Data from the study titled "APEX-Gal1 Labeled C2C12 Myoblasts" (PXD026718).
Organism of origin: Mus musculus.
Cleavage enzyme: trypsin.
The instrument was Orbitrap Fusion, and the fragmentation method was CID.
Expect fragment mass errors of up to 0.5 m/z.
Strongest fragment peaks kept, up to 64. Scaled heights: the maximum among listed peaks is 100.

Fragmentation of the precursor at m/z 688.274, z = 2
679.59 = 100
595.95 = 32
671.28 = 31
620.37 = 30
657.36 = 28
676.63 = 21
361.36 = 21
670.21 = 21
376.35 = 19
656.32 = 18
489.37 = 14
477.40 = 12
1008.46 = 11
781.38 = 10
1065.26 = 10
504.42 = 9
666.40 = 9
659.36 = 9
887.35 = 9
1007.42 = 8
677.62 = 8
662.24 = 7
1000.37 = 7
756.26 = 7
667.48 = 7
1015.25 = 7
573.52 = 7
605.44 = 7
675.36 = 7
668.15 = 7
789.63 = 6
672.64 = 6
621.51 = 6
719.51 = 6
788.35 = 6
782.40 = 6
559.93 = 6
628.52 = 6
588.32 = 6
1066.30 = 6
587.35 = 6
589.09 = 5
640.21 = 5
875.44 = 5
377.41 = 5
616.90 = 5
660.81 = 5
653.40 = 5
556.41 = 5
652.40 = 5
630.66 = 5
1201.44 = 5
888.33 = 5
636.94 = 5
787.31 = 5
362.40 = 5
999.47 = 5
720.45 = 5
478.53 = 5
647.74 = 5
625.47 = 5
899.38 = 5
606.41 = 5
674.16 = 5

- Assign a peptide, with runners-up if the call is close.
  {"M[Oxidation]YGC[Carbamidomethyl]EVGSDWR": "98%"}

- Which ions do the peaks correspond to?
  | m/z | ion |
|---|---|
| 679.59 | precursor-H2O^2 |
| 620.37 | y5 |
| 657.36 | b5 |
| 361.36 | y2 |
| 1008.46 | y8 |
| 1065.26 | y9 |
| 756.26 | b6 |
| 621.51 | y5 13C |
| 719.51 | y6 |
| 1066.30 | y9 13C |
| 1201.44 | b10 |
| 362.40 | y2 13C |